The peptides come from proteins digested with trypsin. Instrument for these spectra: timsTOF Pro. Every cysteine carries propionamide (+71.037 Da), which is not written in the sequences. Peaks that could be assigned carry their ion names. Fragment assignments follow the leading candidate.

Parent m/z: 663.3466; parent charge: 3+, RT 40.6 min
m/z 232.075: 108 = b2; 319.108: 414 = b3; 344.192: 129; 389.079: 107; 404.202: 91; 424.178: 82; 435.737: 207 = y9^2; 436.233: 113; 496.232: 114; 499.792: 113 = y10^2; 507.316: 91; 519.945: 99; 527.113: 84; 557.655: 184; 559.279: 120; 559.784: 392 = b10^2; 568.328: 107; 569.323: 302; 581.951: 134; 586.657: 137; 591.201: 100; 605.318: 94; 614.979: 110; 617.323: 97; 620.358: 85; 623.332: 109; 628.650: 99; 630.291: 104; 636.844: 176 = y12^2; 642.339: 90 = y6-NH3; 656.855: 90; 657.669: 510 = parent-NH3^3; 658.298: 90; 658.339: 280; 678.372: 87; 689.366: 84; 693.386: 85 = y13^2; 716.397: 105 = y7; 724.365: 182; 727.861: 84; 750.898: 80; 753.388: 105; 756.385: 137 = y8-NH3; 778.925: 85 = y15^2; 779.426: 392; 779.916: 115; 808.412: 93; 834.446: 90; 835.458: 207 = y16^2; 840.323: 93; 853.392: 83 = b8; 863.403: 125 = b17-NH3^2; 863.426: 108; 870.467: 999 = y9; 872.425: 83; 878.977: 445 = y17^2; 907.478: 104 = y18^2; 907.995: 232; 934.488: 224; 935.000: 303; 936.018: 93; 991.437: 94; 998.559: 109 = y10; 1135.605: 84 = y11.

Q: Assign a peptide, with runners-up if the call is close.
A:
#1 CGSLGNIHHKPGGGQVEVK 0.99

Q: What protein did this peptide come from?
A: Microtubule-associated protein tau (MAPT, P10636), residues 639 to 657.

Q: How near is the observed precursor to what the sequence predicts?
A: m/z (calc) = 663.3425; error = +6.1 ppm.

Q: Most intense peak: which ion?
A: That's y9 at m/z 870.467, in other words the last 9 residues (PGGGQVEVK), charge 1+.

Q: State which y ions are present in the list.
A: y7, y9, y10, y11, y12, y13, y15, y16, y17 and y18.